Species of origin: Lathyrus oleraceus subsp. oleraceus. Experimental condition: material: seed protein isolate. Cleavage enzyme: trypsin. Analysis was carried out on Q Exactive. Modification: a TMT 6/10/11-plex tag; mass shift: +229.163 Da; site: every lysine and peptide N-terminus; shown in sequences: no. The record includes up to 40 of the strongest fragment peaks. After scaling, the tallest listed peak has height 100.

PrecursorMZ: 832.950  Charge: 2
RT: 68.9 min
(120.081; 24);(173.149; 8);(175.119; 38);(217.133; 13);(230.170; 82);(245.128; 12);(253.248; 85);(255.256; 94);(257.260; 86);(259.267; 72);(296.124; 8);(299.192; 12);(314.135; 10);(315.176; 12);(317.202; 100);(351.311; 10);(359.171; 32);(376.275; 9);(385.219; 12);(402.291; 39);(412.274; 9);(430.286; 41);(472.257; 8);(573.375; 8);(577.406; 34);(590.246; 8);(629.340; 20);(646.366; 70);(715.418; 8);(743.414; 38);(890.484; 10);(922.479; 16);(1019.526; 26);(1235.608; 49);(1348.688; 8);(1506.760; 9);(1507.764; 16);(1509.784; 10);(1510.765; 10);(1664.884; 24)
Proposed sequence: SLPSEFEPFNLR (high)
Elemental formula: C74[13C]4H118N17[15N]O22
Calculated monoisotopic mass: 1663.8773 Da
Cleavages seen: 6 of 11
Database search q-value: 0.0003
Annotation: [(120.081, "immonium F"), (175.119, "y1"), (217.133, "internal-PF-28"), (230.170, "tag ion"), (245.128, "internal-PF"), (296.124, "internal-PSE-18"), (314.135, "internal-PSE"), (317.202, "b1"), (359.171, "internal-PFN"), (385.219, "y3-17"), (402.291, "a2"), (412.274, "b2-18"), (430.286, "b2"), (472.257, "internal-PFNL"), (590.246, "internal-PSEFE"), (629.340, "y5-17"), (646.366, "y5"), (715.418, "a5"), (743.414, "b5"), (890.484, "b6"), (922.479, "y7"), (1019.526, "b7"), (1235.608, "y10"), (1348.688, "y11"), (1664.884, "p")]